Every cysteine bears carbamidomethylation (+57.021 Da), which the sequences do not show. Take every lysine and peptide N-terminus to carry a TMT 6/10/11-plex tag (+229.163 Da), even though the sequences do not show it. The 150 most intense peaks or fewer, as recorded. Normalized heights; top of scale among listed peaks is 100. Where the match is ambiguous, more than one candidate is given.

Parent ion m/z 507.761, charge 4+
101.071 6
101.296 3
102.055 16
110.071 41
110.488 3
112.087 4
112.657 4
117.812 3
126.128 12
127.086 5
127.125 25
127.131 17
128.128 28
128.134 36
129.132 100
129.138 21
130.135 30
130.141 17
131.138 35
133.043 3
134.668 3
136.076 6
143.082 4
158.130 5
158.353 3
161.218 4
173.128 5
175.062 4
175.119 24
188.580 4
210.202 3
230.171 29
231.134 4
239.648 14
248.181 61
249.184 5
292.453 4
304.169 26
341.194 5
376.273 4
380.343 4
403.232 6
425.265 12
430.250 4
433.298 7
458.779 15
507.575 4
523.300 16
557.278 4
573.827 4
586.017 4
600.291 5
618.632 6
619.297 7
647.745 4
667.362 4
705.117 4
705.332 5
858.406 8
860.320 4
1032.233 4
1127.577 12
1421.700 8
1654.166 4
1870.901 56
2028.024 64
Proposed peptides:
#1 EAEKETCDEFRR, 99%
PTMs: only the fixed ones | Formula: C79[13C]8H140N22[15N]2O29S | Monoisotopic mass: 2027.0148 Da | Share of listed intensity explained: 62% | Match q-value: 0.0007
Peak identities: y1 +R at 175.119, y3++ +FR at 239.648, y4++ +E at 304.169, y11+++ at 557.278, b2 +EA at 430.250, b4++ +EK at 458.779, b5++ +E at 523.300, b6++ +T at 573.827, b8 +CD at 1421.700, y3-NH3++ at 231.134, y5-NH3 at 705.332, precursor at 2028.024, imm. E at 102.055, imm. R-NH3 at 112.087, imm. C(cam) at 133.043, tag ion at 230.171, reporter at 126.128, reporter at 127.125, reporter at 127.131, reporter at 128.128, reporter at 128.134, reporter at 129.132, reporter at 129.138, reporter at 130.135, reporter at 130.141, reporter at 131.138

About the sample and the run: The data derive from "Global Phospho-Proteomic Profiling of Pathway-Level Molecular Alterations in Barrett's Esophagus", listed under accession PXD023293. The material is from Homo sapiens. The digest was prepared with trypsin. Data acquired on Q Exactive HF-X. Processing: isotope clusters collapsed and converted to charge 1; other peaks left as measured.